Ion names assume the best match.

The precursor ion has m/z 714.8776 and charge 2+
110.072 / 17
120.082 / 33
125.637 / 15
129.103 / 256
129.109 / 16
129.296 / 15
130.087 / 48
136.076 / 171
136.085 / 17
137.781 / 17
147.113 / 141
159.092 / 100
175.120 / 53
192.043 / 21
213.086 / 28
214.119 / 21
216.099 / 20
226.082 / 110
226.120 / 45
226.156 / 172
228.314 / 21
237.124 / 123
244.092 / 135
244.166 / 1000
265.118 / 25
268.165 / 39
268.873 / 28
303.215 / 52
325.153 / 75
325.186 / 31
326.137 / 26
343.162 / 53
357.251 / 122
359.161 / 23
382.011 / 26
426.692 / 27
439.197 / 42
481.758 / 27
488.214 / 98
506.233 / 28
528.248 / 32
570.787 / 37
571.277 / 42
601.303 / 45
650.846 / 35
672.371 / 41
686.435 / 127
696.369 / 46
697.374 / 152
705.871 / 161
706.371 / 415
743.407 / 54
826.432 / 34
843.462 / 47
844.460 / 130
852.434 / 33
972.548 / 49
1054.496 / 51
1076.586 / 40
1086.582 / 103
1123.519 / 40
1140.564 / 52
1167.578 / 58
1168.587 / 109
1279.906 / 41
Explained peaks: 147.113 = y1 +K, 244.166 = y2 +P, 357.251 = y3 +L, 672.371 = y5 +WE, 743.407 = y6 +A, 844.460 = y7 +T, 972.548 = y8 +K, 1086.582 = y9 +N, 650.846 = y11++ +DV, 244.092 = b2 +QD, 343.162 = b3 +V, 129.103 = y1-H2O, 130.087 = y1-NH3, 226.156 = y2-H2O, 226.082 = b2-H2O, 325.153 = b3-H2O, 326.137 = b3-NH3, 439.197 = b4-H2O, 1054.496 = b9-H2O, 528.248 = b9-NH3++, 1167.578 = b10-H2O, 216.099 = a2, 705.871 = p-H2O++, 706.371 = p-NH3++, 214.119 = int VN, 488.214 = int TAWE, 159.092 = imm. W
Best match: QDVNKTAWELPK
Confidence: secure, 99%
Mods: none
Chemical formula: C64H101N17O20
Calculated mass: 1427.7409 Da
Share of listed intensity explained: 67%
Bonds covered: 10 of 11
Protein: Mitogen-activated protein kinase 13 (MAPK13, O15264)
Species: Homo sapiens
Observed mass: 1427.741 Da

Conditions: The biological source of the sample is Homo sapiens. The digestion used trypsin. The data were collected using HCD fragmentation.